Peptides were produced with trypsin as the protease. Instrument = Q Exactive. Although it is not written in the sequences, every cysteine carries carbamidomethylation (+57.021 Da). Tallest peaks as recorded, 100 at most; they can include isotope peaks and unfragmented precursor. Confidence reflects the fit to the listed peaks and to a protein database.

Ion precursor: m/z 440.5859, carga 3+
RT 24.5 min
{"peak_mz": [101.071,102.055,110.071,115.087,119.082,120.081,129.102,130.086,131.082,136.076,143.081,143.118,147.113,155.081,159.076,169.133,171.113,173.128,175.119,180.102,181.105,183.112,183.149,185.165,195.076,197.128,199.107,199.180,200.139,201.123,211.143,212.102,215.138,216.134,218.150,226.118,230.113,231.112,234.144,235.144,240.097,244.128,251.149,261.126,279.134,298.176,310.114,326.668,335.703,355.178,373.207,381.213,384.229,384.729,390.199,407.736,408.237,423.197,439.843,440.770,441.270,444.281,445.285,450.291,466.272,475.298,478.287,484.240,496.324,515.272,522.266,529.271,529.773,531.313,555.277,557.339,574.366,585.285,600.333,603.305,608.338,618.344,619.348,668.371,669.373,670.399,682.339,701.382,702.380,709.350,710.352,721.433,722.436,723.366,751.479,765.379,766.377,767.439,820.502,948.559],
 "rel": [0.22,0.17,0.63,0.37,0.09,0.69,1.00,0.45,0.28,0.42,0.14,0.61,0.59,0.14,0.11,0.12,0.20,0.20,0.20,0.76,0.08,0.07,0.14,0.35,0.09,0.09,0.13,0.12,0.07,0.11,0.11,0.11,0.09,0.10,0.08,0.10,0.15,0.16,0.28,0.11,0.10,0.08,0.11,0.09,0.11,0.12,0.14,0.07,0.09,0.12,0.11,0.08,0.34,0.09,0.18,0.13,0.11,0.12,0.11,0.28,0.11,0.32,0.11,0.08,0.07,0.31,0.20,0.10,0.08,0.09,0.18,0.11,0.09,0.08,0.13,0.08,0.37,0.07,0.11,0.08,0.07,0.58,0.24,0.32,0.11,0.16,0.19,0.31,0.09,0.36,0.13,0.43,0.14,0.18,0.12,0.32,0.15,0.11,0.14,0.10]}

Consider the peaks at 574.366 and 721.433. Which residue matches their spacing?
Spacing 147.067 -> phenylalanine (F), residue mass 147.068.

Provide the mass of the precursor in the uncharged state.
1318.736 Da, i.e. (m/z − 1.00728) × 3.

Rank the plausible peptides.
- AATQQVFVTRAK (confidence 0.99)

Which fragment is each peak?
immonium Q 101.071, a(2)+ 115.087, immonium F 120.081, y(1)-H2O+ 129.102, y(1)-NH3+ 130.086, b(2)+ 143.081, y(1)+ 147.113, y(2)-H2O+ 200.139, y(2)-NH3+ 201.123, a(3)+ 216.134, y(2)+ 218.150, b(3)-H2O+ 226.118, b(3)+ 244.128, y(8)-NH3++ 466.272, y(4)+ 475.298, y(5)-NH3+ 557.339, y(5)+ 574.366, y(6)+ 721.433, y(6)+ M+1 722.436, y(7)+ 820.502, y(8)+ 948.559

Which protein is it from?
Fructose-bisphosphate aldolase B (aldob, P53447), residues 322 to 333.